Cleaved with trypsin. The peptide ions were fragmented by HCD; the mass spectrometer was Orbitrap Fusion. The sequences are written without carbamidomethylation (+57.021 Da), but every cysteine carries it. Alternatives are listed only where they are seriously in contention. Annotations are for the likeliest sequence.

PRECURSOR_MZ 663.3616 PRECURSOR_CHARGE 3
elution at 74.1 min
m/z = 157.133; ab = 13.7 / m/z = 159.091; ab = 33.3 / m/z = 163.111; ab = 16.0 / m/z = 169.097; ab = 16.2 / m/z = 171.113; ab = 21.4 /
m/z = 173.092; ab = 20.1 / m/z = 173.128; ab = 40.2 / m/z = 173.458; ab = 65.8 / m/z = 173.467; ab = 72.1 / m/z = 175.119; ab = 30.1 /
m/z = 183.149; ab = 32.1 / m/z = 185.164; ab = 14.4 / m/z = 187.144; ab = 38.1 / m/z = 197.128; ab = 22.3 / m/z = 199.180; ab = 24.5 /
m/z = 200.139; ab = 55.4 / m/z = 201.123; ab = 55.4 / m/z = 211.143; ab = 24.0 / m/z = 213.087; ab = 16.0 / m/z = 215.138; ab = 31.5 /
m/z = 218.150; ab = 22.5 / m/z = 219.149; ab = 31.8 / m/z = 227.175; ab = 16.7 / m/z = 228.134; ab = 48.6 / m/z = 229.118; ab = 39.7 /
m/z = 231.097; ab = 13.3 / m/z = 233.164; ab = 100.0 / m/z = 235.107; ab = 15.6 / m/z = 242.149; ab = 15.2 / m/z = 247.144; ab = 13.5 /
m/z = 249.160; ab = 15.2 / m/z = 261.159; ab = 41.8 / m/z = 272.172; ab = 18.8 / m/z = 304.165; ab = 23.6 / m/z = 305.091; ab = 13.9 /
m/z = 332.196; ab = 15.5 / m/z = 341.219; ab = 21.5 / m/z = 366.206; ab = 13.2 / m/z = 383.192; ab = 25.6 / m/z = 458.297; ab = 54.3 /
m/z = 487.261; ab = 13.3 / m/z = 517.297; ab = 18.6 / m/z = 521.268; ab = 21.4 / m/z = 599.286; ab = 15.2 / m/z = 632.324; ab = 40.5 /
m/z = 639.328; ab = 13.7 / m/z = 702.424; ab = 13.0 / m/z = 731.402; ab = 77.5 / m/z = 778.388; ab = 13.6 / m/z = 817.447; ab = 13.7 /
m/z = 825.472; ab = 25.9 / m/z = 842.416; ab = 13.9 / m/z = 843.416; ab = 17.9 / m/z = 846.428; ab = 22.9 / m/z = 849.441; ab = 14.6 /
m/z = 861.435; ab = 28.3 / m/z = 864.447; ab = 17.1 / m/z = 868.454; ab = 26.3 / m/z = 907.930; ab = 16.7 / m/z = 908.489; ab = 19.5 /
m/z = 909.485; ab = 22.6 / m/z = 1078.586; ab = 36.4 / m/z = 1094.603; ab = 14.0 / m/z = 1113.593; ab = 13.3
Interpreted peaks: {"y1": 175.119, "y5": 521.268, "y7": 731.402, "y7^2": 366.206, "y8": 846.428, "y11": 1113.593, "b2": 201.123, "a2": 173.128}
Proposed peptide: SIVELGIYPAVDPLASTSR, strong, 90%
Chemical formula: C89H146N22O29 | Mass error: +0.2 ppm | Bonds covered: 6 of 18 | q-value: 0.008 | Precursor neutral mass: 1987.063 Da